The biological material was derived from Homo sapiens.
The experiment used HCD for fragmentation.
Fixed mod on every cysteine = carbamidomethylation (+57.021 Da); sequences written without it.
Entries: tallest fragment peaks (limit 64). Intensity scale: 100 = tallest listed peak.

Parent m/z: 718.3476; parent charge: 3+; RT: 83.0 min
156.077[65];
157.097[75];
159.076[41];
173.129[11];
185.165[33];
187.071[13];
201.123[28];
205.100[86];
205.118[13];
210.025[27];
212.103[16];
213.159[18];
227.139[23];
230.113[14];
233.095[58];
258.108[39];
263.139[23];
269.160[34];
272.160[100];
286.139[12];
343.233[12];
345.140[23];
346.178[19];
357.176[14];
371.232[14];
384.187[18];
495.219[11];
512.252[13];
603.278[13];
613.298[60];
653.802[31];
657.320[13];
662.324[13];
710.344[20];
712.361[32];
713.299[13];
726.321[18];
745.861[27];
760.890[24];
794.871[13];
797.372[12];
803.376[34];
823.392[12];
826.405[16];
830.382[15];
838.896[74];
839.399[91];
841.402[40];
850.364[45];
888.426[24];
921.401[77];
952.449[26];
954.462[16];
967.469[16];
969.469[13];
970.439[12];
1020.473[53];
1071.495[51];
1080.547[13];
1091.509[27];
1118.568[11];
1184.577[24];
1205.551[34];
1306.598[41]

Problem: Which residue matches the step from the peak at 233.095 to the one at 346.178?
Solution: Gap of 113.083 observed, consistent with residue mass 113.084 for leucine or isoleucine (L/I).

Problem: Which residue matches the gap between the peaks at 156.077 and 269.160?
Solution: That is a gap of 113.083, so it matches leucine or isoleucine (L/I) (residue mass 113.084).

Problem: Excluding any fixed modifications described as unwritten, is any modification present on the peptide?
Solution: Modifications to report: none.

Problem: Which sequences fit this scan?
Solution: TMLITHMQDLQEVTQDLH
Confidence: almost certain

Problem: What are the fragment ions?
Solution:
156.077  y1
269.160  y2
384.187  y3
613.298  y5
712.361  y6
841.402  y7
969.469  y8
797.372  y13(2+)
233.095  b2
346.178  b3
1071.495  b9
1184.577  b10
495.219  y4-NH3
823.392  y7-H2O
838.896  y14-H2O(2+)
205.100  a2
345.140  internal TQD
357.176  internal QDL
839.399  y14-H2O(2+)+i

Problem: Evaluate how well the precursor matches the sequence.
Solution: The expected m/z is 718.3504, making the error -3.9 ppm.